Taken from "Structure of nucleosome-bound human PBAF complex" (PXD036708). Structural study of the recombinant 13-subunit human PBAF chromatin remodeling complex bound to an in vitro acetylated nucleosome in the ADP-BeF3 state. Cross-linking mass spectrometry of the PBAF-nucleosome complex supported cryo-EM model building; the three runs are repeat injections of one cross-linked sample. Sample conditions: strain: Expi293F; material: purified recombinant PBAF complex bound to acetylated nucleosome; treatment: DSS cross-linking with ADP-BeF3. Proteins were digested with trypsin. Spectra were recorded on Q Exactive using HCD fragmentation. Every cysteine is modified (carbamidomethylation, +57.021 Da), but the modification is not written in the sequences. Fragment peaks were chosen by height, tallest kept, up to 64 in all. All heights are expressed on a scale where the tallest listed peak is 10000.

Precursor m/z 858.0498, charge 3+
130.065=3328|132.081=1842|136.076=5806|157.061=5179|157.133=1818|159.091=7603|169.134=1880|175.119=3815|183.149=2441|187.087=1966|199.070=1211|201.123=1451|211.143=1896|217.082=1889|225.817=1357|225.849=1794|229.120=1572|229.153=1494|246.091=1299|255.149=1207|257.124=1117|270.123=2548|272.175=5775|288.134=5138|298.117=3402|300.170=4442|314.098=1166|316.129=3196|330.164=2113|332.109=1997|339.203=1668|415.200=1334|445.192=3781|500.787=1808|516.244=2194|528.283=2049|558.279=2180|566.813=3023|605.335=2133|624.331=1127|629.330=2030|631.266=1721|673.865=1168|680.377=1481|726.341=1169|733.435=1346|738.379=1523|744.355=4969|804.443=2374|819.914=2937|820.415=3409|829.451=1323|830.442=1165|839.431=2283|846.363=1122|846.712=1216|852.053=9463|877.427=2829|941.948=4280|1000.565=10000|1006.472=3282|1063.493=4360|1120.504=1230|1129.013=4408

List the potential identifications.
EWMNEEDYEVDENRKPVSFR, almost certain

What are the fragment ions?
136.08  Imm-Y
159.09  Imm-W
175.12  y_1
201.12  int EV-28
229.12  int EV
246.09  int MN
288.13  a_2
298.12  b_2-18
316.13  b_2
566.81  y_9(2+)
605.34  y_5
624.33  y_10(2+)
673.87  y_11(2+)
733.44  y_6
738.38  y_12(2+)
819.91  y_13(2+)
820.42  y_13(2+) M+1
852.05  p-18(3+)
877.43  y_14(2+)
941.95  y_15(2+)
1006.47  y_16(2+)
1063.49  y_17(2+)
1120.50  y_18-17(2+)
1129.01  y_18(2+)

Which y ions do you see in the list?
y1, y5, y6, y9, y10, y11, y12, y13, y14, y15, y16, y17 and y18.

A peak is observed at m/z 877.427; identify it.
mz=877.427; ion=y_14(2+); description=the last 14 residues (DYEVDENRKPVSFR), charge 2+

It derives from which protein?
SWI/SNF complex subunit SMARCC1 (SMARCC1, Q92922), residues 278 to 297.